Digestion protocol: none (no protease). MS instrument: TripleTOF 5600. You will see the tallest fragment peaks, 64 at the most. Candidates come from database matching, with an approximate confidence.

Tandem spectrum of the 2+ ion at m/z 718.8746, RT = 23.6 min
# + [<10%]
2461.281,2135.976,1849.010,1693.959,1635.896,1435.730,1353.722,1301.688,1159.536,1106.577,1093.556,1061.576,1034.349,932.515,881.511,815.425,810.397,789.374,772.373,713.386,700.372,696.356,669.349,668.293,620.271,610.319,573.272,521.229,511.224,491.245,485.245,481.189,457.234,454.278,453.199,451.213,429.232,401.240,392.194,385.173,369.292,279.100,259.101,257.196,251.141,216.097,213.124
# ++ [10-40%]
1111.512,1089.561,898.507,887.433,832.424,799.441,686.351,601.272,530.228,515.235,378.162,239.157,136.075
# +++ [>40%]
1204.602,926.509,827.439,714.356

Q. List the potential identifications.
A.
1. RDSNGAILVYDIT (firm)

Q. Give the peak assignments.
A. 530.228: b5 | 601.272: b6 | 714.356: b7 | 827.439: b8 | 926.509: b9 | 1204.602: b11 | 573.272: a6 | 686.351: a7 | 799.441: a8 | 898.507: a9 | 259.101: SNG internal | 279.100: YD internal | 378.162: VYD internal | 491.245: LVYD internal | 136.075: immonium Y